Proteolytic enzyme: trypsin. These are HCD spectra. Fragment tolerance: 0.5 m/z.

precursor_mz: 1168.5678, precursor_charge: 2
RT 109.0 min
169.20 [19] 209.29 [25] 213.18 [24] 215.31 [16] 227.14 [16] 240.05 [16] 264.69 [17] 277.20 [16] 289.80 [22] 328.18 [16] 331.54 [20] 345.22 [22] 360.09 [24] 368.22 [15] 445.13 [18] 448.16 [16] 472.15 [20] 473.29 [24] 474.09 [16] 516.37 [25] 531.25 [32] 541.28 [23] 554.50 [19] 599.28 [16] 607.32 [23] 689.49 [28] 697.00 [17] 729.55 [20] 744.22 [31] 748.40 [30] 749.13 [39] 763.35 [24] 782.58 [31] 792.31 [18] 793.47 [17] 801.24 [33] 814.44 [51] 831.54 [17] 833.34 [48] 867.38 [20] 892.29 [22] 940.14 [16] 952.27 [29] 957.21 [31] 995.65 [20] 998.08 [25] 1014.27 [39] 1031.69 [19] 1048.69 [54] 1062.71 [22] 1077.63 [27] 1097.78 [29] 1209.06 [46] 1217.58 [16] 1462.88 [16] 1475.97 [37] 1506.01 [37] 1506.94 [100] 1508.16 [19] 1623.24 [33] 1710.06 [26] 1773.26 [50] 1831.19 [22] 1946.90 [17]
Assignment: EETFGPVAPVTIFDTEEEGLR (0.90)
PTMs: none
Theoretical neutral mass: 2335.1220 Da
Mass error: -0.4 ppm
Protein match: Succinate-semialdehyde dehydrogenase (DR_A0003, Q9RZE6)
Location: 387-407
Observed mass: 2335.121 Da
Fragment ions:
345.22  y3
831.54  b8
833.34  y7
1077.63  y9-H2O
1209.06  y10
1506.01  y13
1773.26  y16